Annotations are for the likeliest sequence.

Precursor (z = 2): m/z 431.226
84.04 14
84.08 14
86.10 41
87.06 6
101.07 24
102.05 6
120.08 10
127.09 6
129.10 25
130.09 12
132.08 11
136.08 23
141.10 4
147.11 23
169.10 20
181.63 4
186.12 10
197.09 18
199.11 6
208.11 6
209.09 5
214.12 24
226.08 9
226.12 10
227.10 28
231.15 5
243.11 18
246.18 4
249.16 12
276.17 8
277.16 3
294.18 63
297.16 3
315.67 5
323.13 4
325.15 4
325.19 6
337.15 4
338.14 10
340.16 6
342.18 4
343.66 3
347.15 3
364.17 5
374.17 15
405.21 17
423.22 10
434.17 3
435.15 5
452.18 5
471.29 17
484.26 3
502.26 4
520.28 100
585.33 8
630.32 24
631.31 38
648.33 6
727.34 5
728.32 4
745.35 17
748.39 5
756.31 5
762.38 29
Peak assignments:
84.04: E-18 immonium
84.08: K-17 immonium
87.06: N immonium
101.07: Q immonium
102.05: E immonium
120.08: F immonium
129.10: y1-18
130.09: y1-17
147.11: y1
186.12: a2
197.09: b2-17
199.11: int(PE-28)
209.09: int(PE-18)
214.12: b2
226.12: int(QP)
227.10: int(PE)
243.11: int(NQ)
276.17: y2-18
277.16: y2-17
294.18: y2
315.67: y5-18^2
325.15: b3-17
340.16: int(NQP)
342.18: b3
374.17: int(PEF)
405.21: y3-18
423.22: y3
502.26: y4-18
520.28: y4
630.32: y5-18
631.31: y5-17
648.33: y5
745.35: y6-17
762.38: y6
Likeliest peptide: VNQPEFK, very strong
Molecular formula: C39H60N10O12; Share of listed intensity explained: 71%; Bond coverage: 6 of 6; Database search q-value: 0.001; Measured neutral mass: 860.437 Da; Termini: one end was not made by the enzyme; Residues whose order the peaks leave open: none

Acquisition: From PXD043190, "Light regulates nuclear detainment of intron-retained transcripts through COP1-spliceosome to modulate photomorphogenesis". The specimen is from Arabidopsis thaliana. Recorded for this sample: genotype: DCS1 overexpression (YFP tag); treatment: immunoprecipitation bait DCS1 (YFP tag). Enzyme used for proteolysis: trypsin. Run on Orbitrap Fusion, fragmented with HCD.